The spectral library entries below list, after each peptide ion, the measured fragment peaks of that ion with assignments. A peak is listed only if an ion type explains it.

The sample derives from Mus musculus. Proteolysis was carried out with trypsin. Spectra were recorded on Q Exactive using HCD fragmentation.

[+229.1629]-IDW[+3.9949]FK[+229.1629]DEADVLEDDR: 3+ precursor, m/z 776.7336
175.119/100% [y1]
290.146/94% [y2]
230.171/81% [cleaved tag]
458.282/48% [b2]
791.913/46% [b9++]
634.357/24% [b6++]
746.369/21% [y6]
158.093/17% [y1-NH3]
343.254/16% [b1]
315.260/14% [a1]
1061.473/10% [y9]
405.173/10% [y3]
698.879/9% [b7++]
648.355/8% [b3]
120.081/8% [immonium F]
273.120/8% [y2-NH3]
927.439/7% [y13-NH3++]
112.087/7% [immonium R-NH3]
157.109/5% [y1-H2O]
215.103/5% [int DV]
795.425/5% [b4]
576.846/5% [b5++]
647.302/4% [y5]
1020.020/4% [b13++]
932.429/4% [y8]
187.108/4% [int DV-CO]
810.436/4% [int DW[+3.9949]FK[+229.1629]]
1077.536/2% [b14++]
534.217/2% [y4]
841.442/2% [b10++]
734.395/2% [b8++]
Match confidence: 90%

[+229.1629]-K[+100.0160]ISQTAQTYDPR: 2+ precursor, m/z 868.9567
272.172/100% [y2]
175.119/40% [y1]
230.171/13% [cleaved tag]
458.282/10% [b1]
255.146/10% [y2-NH3]
254.161/7% [y2-H2O]
158.093/6% [y1-NH3]
1466.741/5% [b10 isotope]
1465.739/4% [b10]
571.365/3% [b2]
786.456/3% [b4]
112.087/3% [immonium R-NH3]
887.504/3% [b5]
658.398/2% [b3]
1086.599/2% [b7]
157.109/2% [y1-H2O]
543.371/2% [a2]
958.543/2% [b6]
Match confidence: 90%

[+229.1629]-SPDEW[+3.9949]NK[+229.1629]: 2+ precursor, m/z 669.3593
230.170/100% [cleaved tag]
376.276/28% [y1]
317.202/23% [b1]
529.283/18% [b3]
289.207/13% [a1]
1021.517/11% [y6]
809.436/9% [y4]
490.319/8% [y2]
680.394/6% [y3]
663.366/5% [y3-NH3]
658.324/4% [b4]
473.292/3% [y2-NH3]
660.850/3% [parent-NH3++]
660.360/3% [parent-H2O++]
962.443/2% [b6]
848.397/2% [b5]
102.056/2% [immonium E]
924.460/2% [y5]
342.130/2% [int PDE]
791.424/2% [y4-H2O]
Match confidence: 90%

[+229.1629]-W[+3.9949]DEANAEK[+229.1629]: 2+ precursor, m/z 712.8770
230.171/100% [cleaved tag]
376.276/55% [y1]
535.272/51% [b2]
664.315/24% [b3]
420.245/21% [b1]
890.480/17% [y6]
849.394/15% [b5]
761.435/14% [y5]
576.356/13% [y3]
505.319/13% [y2]
690.401/12% [y4]
1005.507/11% [y7]
1049.479/11% [b7]
704.369/11% [parent-NH3++]
703.867/11% [parent-H2O++]
920.434/10% [b6]
735.353/10% [b4]
636.319/9% [a3]
872.468/7% [y6-H2O]
673.371/4% [y4-NH3]
821.400/3% [a5]
707.356/3% [a4]
1031.465/3% [b7-H2O]
1021.476/3% [a7]
487.310/2% [y2-H2O]
359.249/2% [y1-NH3]
892.433/1% [a6]
558.345/1% [y3-H2O]
987.504/1% [y7-H2O]
Match confidence: 90%

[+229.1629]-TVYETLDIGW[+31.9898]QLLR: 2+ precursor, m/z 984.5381
230.170/100% [cleaved tag]
331.218/96% [b1]
917.521/87% [y7]
430.287/66% [b2]
730.389/49% [y5-NH3]
1051.551/47% [b7]
175.119/47% [y1]
303.223/34% [a1]
722.393/34% [b4]
593.350/30% [b3]
402.292/28% [a2]
823.441/21% [b5]
412.276/14% [b2-H2O]
1539.789/13% [y12 isotope]
136.076/13% [immonium Y]
1033.546/12% [b7-H2O]
694.396/11% [a4]
565.356/11% [a3]
1164.637/11% [b8]
1246.680/11% [y10]
158.093/10% [y1-NH3]
517.241/10% [int IGW[+31.9898]Q]
804.435/10% [y6]
1538.790/8% [y12]
201.124/8% [int LD-CO]
276.098/8% [int GW[+31.9898]]
401.288/8% [y3]
404.158/7% [int GW[+31.9898]Q]
271.177/7% [y2-NH3]
937.528/7% [b6 isotope]
936.522/7% [b6]
1032.547/7% [y8]
900.495/6% [y7-NH3]
1376.718/6% [y11 isotope]
529.346/6% [y4]
101.072/6% [immonium Q]
112.087/5% [immonium R-NH3]
330.166/5% [int TLD]
347.136/5% [int W[+31.9898]Q]
288.203/5% [y2]
1375.717/5% [y11]
976.030/5% [parent-NH3++]
389.182/4% [int IGW[+31.9898]]
229.119/4% [int LD]
1221.650/4% [b9]
1146.635/2% [b8-H2O]
975.527/2% [parent-H2O++]
1145.632/2% [y9]
293.112/2% [int YE]
512.320/2% [y4-NH3]
460.220/2% [int W[+31.9898]QL]
102.056/2% [immonium E]
908.525/2% [a6]
Match confidence: 90%